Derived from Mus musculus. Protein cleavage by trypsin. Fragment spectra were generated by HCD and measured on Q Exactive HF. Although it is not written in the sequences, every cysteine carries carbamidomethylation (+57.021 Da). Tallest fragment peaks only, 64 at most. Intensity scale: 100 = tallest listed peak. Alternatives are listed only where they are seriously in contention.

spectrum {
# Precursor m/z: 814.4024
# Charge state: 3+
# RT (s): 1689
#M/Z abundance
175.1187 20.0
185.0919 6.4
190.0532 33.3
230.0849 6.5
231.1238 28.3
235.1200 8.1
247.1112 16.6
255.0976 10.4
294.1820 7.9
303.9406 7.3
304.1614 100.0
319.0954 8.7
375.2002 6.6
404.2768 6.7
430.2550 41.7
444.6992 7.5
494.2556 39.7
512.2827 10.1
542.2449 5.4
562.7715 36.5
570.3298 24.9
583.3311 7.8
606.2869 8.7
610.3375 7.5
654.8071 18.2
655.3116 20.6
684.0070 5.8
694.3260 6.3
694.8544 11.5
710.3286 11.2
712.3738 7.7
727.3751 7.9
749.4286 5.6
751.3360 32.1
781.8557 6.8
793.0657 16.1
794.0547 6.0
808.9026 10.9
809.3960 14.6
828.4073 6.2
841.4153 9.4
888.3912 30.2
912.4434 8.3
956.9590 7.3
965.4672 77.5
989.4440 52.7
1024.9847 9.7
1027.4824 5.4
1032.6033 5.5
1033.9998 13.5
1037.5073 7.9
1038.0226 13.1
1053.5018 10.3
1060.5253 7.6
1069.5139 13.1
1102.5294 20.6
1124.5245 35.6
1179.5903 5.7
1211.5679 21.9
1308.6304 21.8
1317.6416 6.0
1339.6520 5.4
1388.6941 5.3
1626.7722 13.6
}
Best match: VM[+15.9949]KHPTDLDASKITHGQFDER, secure
PTMs: oxidation on M2 | Molecular formula: C104H165N31O35S | Error: +2.0 ppm | Explained intensity: 61% | Bonds covered: 14 of 20 | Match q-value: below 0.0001 | Protein match: Creatine kinase S-type, mitochondrial (Ckmt2, Q6P8J7) | Protein's organism: Mus musculus
Fragment ions: y1 at 175.12 | int. HP at 235.12 | b2 at 247.11 | y2 at 304.16 | b3 at 375.20 | y7++ at 444.70 | b4-H2O at 494.26 | int. PTDLD at 542.24 | b10++ at 562.77 | b11++ at 606.29 | y5 at 694.33 | y12++ at 694.85 | y6 at 751.34 | parent-CH4SO+++ at 793.07 | y14++ at 808.90 | y7 at 888.39 | y17-NH3++ at 956.96 | y17++ at 965.47 | y8 at 989.44 | y18-H2O++ at 1024.98 | y18++ at 1034.00 | b9 at 1053.50 | b19-H2O++ at 1060.53 | b19++ at 1069.51 | y9 at 1102.53 | b10 at 1124.52 | b11 at 1211.57 | y11 at 1317.64 | b12 at 1339.65 | y12 at 1388.69